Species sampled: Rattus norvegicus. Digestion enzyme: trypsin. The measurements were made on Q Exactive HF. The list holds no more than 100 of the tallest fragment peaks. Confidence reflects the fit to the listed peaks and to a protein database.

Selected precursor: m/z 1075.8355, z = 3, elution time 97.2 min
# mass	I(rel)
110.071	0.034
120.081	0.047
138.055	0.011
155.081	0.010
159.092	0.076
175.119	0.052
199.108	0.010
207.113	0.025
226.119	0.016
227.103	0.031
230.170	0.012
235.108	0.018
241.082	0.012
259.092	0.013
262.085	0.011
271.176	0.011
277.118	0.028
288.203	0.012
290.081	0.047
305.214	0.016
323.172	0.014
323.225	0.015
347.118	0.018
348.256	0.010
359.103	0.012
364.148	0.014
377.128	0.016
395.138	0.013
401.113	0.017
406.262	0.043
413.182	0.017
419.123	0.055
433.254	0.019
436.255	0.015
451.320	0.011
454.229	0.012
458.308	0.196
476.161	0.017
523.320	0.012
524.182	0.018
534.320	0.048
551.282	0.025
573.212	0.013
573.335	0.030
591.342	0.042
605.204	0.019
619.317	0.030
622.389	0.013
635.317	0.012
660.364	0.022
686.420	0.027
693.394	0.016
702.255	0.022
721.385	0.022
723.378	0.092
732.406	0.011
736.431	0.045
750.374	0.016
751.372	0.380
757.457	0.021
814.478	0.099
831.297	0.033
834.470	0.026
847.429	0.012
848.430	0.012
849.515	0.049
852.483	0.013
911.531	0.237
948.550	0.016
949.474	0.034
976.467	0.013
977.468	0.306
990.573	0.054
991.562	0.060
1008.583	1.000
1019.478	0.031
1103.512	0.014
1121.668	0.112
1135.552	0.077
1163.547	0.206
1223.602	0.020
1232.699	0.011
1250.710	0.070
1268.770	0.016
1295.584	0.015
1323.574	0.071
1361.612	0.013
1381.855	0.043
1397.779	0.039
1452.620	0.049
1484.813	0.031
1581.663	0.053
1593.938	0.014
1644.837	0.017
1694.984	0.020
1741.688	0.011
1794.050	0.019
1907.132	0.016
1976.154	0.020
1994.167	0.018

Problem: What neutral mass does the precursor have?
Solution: From (m/z − 1.00728) × 3 we get 3224.485 Da.

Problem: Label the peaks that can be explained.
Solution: y1 (175.119) | y2 (288.203) | y4 (458.308) | y5 (573.335) | y6 (686.420) | y7 (757.457) | y8 (814.478) | y9 (911.531) | y10 (1008.583) | y11 (1121.668) | y12 (1250.710) | y13 (1397.779) | y14 (1484.813) | y15 (1644.837) | b1 (406.262) | b2 (534.320) | b3 (591.342) | b4 (751.372) | b5 (848.430) | b6 (977.468) | b7 (1163.547) | b8 (1323.574) | b9 (1452.620) | b10 (1581.663) | b11 (1741.688) | y2-NH3 (271.176) | y10-H2O (990.573) | y10-NH3 (991.562) | y12-H2O (1232.699) | a4 (723.378) | a6 (949.474) | a7 (1135.552) | a8 (1295.584) | internal PG (155.081) | internal PE-CO (199.108) | internal SF-CO (207.113) | internal PGA (226.119) | internal PE (227.103) | internal SF (235.108) | internal EE-H2O (241.082) | internal EE (259.092) | internal C(cam)E-CO (262.085) | internal FE (277.118) | internal C(cam)E (290.081) | internal PPGA (323.172) | internal WC(cam) (347.118) | internal SFE (364.148) | internal C(cam)SF-H2O (377.128) | internal C(cam)SF (395.138) | internal C(cam)EE-H2O (401.113) | internal PEW (413.182) | internal C(cam)EE (419.123) | internal PPGAL (436.255) | internal PGALD (454.229) | internal EWC(cam) (476.161) | internal EC(cam)SF (524.182) | internal PPGALD (551.282) | internal C(cam)PEW (573.212) | internal EWC(cam)E (605.204) | internal PEWC(cam)E (702.255) | internal PEWC(cam)EE (831.297) | imm. F (120.081) | imm. W (159.092) | whole tag (305.214)

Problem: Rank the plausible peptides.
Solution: (tmtpro)-TQGC(cam)PEWC(cam)EEC(cam)SFELPPGALDGLLR [0.99]

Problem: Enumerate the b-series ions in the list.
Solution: b1, b2, b3, b4, b5, b6, b7, b8, b9, b10 and b11.